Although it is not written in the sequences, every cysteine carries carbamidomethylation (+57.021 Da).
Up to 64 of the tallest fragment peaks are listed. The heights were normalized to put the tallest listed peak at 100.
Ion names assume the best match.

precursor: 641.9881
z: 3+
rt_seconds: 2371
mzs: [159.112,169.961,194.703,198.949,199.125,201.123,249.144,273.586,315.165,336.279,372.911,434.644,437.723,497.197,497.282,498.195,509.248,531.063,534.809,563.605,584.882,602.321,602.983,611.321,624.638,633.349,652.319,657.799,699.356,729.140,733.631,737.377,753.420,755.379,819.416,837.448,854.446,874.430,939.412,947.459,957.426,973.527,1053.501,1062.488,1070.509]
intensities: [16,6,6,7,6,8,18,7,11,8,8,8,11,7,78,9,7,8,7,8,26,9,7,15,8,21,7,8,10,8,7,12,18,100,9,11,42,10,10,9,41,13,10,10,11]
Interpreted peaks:
a(2): 159.112
y(4)^2: 249.144
b(3): 315.165
y(4): 497.282
y(5): 611.321
y(7): 755.379
y(8): 854.446
b(8)-H2O: 939.412
b(8): 957.426
b(9): 1070.509
First choice: SVQQQEQELVGSNPPQR [probable]
Mods: none; Monoisotopic mass: 1922.9446 Da; Precursor error: -1.1 ppm; Intensity explained: 50%; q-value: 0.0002; Measured neutral mass: 1922.942 Da

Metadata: The sample comes from Homo sapiens. Proteins were cut into peptides with trypsin. Data were collected with HCD fragmentation on Orbitrap Fusion Lumos.